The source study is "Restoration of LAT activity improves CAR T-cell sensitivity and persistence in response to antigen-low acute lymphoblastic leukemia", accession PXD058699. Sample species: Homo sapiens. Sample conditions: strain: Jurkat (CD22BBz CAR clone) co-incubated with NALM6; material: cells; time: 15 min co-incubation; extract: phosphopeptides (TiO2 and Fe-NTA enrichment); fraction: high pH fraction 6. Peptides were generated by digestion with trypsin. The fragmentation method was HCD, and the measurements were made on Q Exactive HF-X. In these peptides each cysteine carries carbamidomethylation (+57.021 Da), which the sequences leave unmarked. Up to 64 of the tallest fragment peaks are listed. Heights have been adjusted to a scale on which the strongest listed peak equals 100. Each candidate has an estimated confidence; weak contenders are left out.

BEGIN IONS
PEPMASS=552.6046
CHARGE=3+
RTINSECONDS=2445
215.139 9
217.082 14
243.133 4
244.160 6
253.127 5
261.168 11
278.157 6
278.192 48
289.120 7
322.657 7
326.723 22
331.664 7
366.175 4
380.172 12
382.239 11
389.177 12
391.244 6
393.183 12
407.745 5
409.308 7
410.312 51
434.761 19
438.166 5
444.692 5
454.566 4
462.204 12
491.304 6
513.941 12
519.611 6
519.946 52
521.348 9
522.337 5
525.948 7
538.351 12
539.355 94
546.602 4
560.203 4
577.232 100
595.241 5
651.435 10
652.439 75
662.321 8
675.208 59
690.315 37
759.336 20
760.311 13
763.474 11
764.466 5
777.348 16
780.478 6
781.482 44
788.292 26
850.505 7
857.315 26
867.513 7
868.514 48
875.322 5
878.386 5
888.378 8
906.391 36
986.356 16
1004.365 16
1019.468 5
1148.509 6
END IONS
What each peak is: no assignments
Candidates: unidentified
Precursor neutral mass: 1654.792 Da